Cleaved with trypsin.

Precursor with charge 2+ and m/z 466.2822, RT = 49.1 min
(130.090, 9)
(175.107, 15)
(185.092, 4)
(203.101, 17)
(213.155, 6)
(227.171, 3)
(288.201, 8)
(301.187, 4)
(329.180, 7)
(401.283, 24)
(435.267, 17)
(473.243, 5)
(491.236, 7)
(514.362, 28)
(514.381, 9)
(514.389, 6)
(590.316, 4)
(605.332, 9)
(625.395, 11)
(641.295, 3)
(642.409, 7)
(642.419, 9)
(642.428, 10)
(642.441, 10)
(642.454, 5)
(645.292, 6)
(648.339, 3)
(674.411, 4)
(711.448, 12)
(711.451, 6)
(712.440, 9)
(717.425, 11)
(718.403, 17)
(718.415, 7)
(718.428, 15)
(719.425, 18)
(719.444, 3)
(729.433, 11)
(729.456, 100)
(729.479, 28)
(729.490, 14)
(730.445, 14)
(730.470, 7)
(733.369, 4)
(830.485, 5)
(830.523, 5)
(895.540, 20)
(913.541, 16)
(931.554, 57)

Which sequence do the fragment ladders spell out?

A neutral mass of 930.550 Da follows from the precursor at m/z 466.2822 with charge 2+.

y series from the C-terminal end, starting value H2O + H+ (19.018):
y2 288.201: +269.183 = tentatively L/I + R, order unknown
y3 401.283: +113.082 = L/I
y4 514.362: +113.079 = L/I
y5 642.428: +128.066 = Q
y6 729.456: +87.028 = S
Remainder from the last y ion to MH+: 202.10 = perhaps T + T

Together the steps give (202.10 Da)SQLL(269.183 Da), with each open stretch written as its mass. Mass does not tell L from I, so L stands for either.

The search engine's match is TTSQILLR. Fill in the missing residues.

- TT: calculated 202.095, observed 202.10
- LR: calculated 269.185, observed 269.183
The peptide's calculated mass is 930.550 Da.

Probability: 99%
Annotated peaks: [(175.107, "a2"), (185.092, "b2-H2O"), (203.101, "b2"), (288.201, "y2"), (329.180, "internal-SQI"), (401.283, "y3"), (514.362, "y4"), (625.395, "y5-NH3"), (642.428, "y5"), (711.451, "y6-H2O"), (712.440, "y6-NH3"), (729.456, "y6"), (931.554, "precursor")]